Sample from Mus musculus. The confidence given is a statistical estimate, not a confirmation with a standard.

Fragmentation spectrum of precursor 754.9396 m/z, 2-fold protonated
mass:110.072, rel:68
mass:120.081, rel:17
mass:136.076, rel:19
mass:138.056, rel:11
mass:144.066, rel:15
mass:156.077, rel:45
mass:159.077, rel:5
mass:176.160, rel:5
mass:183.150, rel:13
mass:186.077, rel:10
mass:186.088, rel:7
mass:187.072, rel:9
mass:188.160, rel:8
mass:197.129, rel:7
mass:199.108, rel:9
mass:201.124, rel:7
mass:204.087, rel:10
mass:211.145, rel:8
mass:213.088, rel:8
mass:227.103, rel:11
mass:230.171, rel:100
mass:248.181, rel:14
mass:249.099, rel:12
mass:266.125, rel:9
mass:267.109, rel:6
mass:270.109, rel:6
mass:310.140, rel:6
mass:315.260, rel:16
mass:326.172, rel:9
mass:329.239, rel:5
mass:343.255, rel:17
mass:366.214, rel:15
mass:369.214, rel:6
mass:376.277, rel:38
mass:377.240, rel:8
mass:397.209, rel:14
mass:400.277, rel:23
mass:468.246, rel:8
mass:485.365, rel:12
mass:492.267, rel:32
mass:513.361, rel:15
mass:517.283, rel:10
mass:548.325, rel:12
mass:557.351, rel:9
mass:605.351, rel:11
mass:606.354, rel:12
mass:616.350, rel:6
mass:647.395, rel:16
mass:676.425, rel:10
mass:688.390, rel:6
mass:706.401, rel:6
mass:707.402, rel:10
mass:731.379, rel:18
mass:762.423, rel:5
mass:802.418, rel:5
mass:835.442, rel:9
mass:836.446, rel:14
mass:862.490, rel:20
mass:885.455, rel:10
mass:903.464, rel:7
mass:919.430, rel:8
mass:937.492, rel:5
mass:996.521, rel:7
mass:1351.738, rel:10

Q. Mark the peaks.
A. 376.277 is y1 +K(tmt), 548.325 is y3 +GN(deam), 647.395 is y4 +V, 762.423 is y5 +D, 996.521 is y7 +YA, 343.255 is b1 +(tmt)-L, 400.277 is b2 +G, 513.361 is b3 +I, 676.425 is b4 +Y, 862.490 is b6 +AD, 315.260 is a1, 485.365 is a3, 136.076 is imm(Y), 230.171 is cleaved tag

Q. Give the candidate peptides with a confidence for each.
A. (tmt)-LGIYADVGN(deam)K(tmt)
Confidence: 99%

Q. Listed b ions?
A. b1, b2, b3, b4 and b6.

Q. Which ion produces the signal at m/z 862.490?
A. m/z 862.490 = b6; the first 6 residues (LGIYAD), charge 1+.

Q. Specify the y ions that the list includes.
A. y1, y3, y4, y5 and y7.

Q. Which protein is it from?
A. Alpha-galactosidase A (Gla, P51569), residues 131 to 140.